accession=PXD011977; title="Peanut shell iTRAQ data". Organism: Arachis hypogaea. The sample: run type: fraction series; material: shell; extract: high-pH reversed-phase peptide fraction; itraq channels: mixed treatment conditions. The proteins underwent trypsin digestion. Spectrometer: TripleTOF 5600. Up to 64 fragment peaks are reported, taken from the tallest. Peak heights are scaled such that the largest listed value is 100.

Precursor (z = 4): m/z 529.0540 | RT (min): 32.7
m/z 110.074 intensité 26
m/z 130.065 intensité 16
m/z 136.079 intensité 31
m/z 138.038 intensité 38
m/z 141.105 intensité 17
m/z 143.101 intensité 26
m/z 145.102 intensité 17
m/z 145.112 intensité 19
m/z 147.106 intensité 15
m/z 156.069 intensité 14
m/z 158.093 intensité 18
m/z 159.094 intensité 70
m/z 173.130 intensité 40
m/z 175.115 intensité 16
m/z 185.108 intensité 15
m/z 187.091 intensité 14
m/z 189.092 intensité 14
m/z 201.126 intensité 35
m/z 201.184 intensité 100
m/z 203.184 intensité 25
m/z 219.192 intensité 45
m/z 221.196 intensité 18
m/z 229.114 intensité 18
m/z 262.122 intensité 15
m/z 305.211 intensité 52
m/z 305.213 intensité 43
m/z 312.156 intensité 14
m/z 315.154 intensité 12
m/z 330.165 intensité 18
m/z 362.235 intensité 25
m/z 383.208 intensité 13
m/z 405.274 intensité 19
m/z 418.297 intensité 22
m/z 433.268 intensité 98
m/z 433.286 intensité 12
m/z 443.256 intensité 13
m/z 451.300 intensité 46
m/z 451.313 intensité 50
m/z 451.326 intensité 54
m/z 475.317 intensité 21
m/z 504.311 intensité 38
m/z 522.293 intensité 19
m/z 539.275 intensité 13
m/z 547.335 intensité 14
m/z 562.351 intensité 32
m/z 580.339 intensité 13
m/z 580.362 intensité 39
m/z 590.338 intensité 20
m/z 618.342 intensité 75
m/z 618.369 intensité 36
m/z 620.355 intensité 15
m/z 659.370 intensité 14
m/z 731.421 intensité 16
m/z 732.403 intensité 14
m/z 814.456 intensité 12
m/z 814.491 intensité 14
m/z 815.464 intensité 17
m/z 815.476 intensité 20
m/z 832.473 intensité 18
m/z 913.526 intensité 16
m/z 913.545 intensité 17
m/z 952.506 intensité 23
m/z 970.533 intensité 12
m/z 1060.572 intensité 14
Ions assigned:
- 451.31: y1
- 580.36: y2
- 433.27: b1
- 504.31: b2
- 618.34: b3
- 731.42: b4
- 832.47: b5
- 1060.57: b7
- 562.35: y2-H2O
- 814.46: b5-H2O
- 815.46: b5-NH3
- 913.55: b6-H2O
- 405.27: a1
- 590.34: a3
- 330.17: int(TVE)
- 305.21: tag ion
Leading candidate: (+304.21)-QANITVELFNVEK(+304.21)
Confidence: very high, 99%
Not ruled out: -
Chemical formula: C81[13C]14H157N23[15N]2O28
Calculated mass: 2112.2040 Da
Precursor mass error: -8.1 ppm
Taxon: Arachis hypogaea